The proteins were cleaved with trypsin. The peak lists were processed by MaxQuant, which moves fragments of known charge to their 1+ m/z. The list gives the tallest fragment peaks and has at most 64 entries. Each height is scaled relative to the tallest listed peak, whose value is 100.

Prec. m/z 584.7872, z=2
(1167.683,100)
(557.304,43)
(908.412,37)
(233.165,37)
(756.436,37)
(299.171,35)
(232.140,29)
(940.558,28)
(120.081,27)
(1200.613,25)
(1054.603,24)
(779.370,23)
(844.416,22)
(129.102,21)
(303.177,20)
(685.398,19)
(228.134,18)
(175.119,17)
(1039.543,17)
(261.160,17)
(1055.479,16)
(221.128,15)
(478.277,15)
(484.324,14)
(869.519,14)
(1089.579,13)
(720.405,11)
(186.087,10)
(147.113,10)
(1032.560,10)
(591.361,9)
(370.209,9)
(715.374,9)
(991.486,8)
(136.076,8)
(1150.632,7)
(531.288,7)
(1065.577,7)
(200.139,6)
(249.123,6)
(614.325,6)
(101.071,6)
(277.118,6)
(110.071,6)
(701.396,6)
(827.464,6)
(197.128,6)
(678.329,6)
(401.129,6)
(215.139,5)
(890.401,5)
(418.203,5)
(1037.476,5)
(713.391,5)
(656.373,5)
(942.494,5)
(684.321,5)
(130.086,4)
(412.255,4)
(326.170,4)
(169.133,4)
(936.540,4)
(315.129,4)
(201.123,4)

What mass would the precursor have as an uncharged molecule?
From (m/z − 1.00728) × 2 we get 1167.560 Da.

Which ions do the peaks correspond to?
- 175.119: y_1
- 303.177: y_2
- 418.203: y_3
- 531.288: y_4
- 678.329: y_5
- 779.370: y_6
- 908.412: y_7
- 1055.479: y_8
- 261.160: b_2
- 614.325: y_5-64
- 715.374: y_6-64
- 844.416: y_7-64
- 890.401: y_7-18
- 991.486: y_8-64
- 1037.476: y_8-18
- 233.165: a_2
- 101.071: imm Q
- 120.081: imm F

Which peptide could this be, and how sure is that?
IFETM(+15.99)IDQR
Est. probability: 99%

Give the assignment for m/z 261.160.
The annotation at m/z 261.160 is b_2, which stands for the first 2 residues (IF), charge 1+.

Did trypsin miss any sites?
The peptide contains none.

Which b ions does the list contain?
b2.